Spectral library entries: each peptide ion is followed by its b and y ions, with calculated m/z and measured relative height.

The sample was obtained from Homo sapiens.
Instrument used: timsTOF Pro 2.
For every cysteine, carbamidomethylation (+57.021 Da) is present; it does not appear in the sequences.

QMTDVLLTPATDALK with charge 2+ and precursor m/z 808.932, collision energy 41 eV
260.106 [0.26] "b2"
331.234 [0.26] "y3"
361.154 [0.28] "b3"
446.261 [0.35] "y4"
476.181 [0.30] "b4"
547.309 [0.24] "y5"
575.249 [0.23] "b5"
618.346 [0.29] "y6"
688.333 [0.38] "b6"
715.398 [1.00] "y7"
801.417 [0.68] "b7"
816.446 [0.45] "y8"
902.465 [0.19] "b8"
929.530 [0.94] "y9"
1042.614 [0.67] "y10"
1141.683 [0.03] "y11"
1256.710 [0.36] "y12"
1357.757 [0.24] "y13"

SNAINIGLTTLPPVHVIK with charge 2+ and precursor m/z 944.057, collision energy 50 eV
273.119 [0.42] "b3"
386.203 [0.55] "b4"
500.246 [0.32] "b5"
613.330 [0.17] "b6"
670.352 [0.21] "b7"
692.445 [0.18] "y6"
783.436 [0.18] "b8"
789.498 [1.00] "y7"
902.582 [0.39] "y8"
1104.678 [0.08] "y10"
1274.783 [0.12] "y12"
1501.910 [0.29] "y14"

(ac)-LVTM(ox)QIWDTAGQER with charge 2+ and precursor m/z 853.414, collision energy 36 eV
304.162 [0.56] "y2"
432.220 [0.37] "y3"
489.242 [0.25] "y4"
560.279 [0.49] "y5"
661.326 [0.41] "y6"
776.353 [0.58] "y7"
962.433 [0.60] "y8"
1045.502 [0.41] "b8"
1075.517 [1.00] "y9"
1203.575 [0.42] "y10"
1217.587 [0.36] "b10"
1274.609 [0.40] "b11"
1531.710 [0.17] "b13"

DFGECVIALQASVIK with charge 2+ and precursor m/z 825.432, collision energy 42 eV
320.124 [0.36] "b3"
446.297 [0.86] "y4"
449.167 [1.00] "b4"
517.334 [0.64] "y5"
609.197 [0.72] "b5"
645.393 [0.61] "y6"
708.266 [0.56] "b6"
758.477 [0.31] "y7"
829.514 [0.51] "y8"
892.387 [0.64] "b8"
942.598 [0.80] "y9"
1005.471 [0.70] "b9"
1041.667 [0.57] "y10"
1201.697 [0.34] "y11"